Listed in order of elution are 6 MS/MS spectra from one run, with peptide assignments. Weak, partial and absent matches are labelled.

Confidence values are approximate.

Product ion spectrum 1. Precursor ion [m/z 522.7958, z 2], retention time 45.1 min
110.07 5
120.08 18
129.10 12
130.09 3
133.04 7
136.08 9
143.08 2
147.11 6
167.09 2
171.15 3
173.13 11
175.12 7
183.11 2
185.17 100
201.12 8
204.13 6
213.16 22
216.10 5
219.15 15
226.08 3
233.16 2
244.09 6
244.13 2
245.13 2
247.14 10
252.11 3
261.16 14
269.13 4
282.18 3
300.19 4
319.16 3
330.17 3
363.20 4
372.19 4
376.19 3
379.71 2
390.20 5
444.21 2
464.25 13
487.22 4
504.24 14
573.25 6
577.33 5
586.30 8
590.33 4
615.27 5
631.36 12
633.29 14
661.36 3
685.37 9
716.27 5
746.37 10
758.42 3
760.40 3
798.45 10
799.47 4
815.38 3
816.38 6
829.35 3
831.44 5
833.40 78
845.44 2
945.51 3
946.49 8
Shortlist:
1) VFLVGH[Carbamidomethyl]TSK 0.70
2) other 0.30
Marked peaks:
mz,ion
110.07,imm H
120.08,imm F
129.10,y1-H2O+
130.09,y1-NH3+
147.11,y1+
219.15,a2+
247.14,b2+
586.30,y5+
685.37,y6+
798.45,y7+
945.51,y8+

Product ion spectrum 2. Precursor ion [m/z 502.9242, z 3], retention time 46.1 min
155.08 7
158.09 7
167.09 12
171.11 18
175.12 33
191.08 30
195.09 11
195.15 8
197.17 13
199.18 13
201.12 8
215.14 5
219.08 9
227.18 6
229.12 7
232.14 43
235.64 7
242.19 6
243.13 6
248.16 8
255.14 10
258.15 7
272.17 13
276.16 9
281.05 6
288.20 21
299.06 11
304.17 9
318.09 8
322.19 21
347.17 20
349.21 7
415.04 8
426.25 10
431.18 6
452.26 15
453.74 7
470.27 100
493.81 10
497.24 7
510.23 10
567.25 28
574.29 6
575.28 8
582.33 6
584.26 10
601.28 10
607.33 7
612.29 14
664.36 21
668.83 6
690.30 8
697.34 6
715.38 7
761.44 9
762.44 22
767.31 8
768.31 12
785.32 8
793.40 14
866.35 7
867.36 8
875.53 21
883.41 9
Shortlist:
1) [Acetyl]-KLDSDLEGHPTPR 0.90
PTMs: acetylation on the N-terminus
Species: Bombyx mori
Marked peaks:
mz,ion
158.09,y1-NH3+
171.11,b1+
175.12,y1+
235.64,y4++
255.14,y2-NH3+
272.17,y2+
304.17,y5++
318.09,int(DSD)
431.18,int(LDSD)
452.26,y4-H2O+
453.74,y8++
470.27,y4+
497.24,prec-NH3+++
584.26,b5-NH3+
601.28,b5+
607.33,y5+
612.29,y11++
664.36,y6+
668.83,y12++
697.34,b6-NH3+
793.40,y7+
883.41,b8-NH3+

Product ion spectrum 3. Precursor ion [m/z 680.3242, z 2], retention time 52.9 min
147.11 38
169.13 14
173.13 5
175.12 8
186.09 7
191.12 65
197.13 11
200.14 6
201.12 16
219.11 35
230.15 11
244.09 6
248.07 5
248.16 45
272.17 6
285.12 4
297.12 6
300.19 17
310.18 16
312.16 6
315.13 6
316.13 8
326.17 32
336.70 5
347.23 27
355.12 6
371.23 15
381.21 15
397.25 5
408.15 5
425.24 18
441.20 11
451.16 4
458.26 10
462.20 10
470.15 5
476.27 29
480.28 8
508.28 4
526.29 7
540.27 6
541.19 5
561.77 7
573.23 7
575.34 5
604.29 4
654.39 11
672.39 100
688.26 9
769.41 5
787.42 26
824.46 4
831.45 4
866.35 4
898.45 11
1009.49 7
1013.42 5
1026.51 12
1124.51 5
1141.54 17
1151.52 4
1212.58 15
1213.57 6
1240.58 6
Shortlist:
1) FANEQ[Ammonia-loss]DPVEVTK 0.55
2) FAN[Ammonia-loss]EQDPVEVTK 0.20
3) other 0.25
Too few site-determining ions to place the modification firmly.
Marked peaks under the best match:
mz,ion
147.11,y1+
169.13,int(PV-CO)
173.13,int(VT-CO)
191.12,a2+
197.13,int(PV)
201.12,int(VT)
219.11,b2+
230.15,y2-H2O+
244.09,int(NE)
248.16,y2+
297.12,int(ANE-H2O)
312.16,int(DPV)
315.13,int(ANE)
316.13,b3-NH3+
326.17,int(PVE)
336.70,y6++
347.23,y3+
355.12,int(NEQ[Ammonia-loss])
425.24,int(PVEV)
441.20,int(DPVE)
458.26,y4-H2O+
462.20,b4+
470.15,int(NEQ[Ammonia-loss]D)
476.27,y4+
526.29,int(PVEVT)
573.23,b5+
575.34,y5+
654.39,y6-H2O+
672.39,y6+
688.26,b6+
769.41,y7-H2O+
787.42,y7+
898.45,y8+
1009.49,y9-H2O+
1013.42,b9+
1124.51,y10-NH3+
1141.54,y10+
1212.58,y11+

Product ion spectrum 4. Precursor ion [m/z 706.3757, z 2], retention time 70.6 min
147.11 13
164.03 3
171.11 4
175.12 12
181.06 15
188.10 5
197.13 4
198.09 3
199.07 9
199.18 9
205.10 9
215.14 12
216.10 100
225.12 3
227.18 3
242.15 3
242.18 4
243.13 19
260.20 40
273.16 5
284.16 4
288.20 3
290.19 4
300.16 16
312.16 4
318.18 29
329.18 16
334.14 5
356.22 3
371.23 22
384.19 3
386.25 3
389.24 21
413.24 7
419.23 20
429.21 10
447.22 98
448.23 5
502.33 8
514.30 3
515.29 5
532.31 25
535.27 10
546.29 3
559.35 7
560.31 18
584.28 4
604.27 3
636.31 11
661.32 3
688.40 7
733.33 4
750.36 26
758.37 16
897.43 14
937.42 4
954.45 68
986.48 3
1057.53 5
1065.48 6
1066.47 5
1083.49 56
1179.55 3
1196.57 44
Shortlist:
1) IIQADLPN[Deamidated]GDNIK 0.60
2) IIQADLPNGDN[Deamidated]IK 0.10
3) other 0.30
Too few site-determining ions to place the modification firmly.
Marked peaks under the best match:
mz,ion
147.11,y1+
199.18,a2+
227.18,b2+
260.20,y2+
546.29,y5+
584.28,y11-H2O++
661.32,y6+
758.37,y7+
986.48,y9+

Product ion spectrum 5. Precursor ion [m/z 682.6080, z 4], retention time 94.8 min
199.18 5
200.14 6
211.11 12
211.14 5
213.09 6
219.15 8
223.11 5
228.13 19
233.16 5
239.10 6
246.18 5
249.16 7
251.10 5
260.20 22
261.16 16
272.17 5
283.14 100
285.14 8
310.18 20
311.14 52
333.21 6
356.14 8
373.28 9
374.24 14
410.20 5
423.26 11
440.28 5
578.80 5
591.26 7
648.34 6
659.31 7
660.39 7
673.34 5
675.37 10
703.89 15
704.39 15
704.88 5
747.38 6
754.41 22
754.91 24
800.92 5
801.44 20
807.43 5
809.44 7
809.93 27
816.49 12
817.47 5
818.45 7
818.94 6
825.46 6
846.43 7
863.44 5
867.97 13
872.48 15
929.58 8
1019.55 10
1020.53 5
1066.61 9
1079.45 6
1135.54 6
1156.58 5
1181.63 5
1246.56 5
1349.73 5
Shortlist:
1) [Acetyl]-VDKDKFQVNLDVQHFAPEEISVK 0.25
2) other 0.75
Marked peaks:
mz,ion
239.10,b2-H2O+
246.18,y2+
333.21,y3+
578.80,y10++
704.39,y6+
801.44,y7+
846.43,b14-NH3++
863.44,y15++
872.48,y8+
1019.55,y9+
1156.58,y10+

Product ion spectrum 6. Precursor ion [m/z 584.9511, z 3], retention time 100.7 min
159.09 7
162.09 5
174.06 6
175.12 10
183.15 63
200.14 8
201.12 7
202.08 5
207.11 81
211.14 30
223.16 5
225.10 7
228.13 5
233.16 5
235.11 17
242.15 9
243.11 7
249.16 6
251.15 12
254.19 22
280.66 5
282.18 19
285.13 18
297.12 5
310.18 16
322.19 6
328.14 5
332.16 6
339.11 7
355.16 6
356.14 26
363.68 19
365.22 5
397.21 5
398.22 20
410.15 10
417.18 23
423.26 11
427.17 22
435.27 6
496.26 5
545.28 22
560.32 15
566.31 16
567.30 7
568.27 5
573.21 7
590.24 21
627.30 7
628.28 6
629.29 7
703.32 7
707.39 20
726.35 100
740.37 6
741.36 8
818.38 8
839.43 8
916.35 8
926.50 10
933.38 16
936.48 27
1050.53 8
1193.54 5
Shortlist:
1) W[Dioxidation]HAYIDDIFHLYK 0.90
PTMs: dioxidation on W1
Marked peaks:
mz,ion
159.09,imm W
280.66,y4++
310.18,y2+
328.14,a2+
356.14,b2+
398.22,int(IFH)
423.26,y3+
427.17,b3+
560.32,y4+
590.24,b4+
703.32,b5+
707.39,y5+
933.38,b7+
1050.53,y8+
1193.54,b9+

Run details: This sample is of Bombyx mori origin. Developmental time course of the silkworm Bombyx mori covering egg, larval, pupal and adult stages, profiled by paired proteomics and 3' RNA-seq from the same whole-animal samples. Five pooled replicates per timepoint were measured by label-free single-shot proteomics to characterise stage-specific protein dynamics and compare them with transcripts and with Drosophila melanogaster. Sample details: material: whole animal; time: egg, freshly laid (white); stage: egg. The enzyme used for digestion was trypsin. Measured on Orbitrap Exploris 480 (HCD).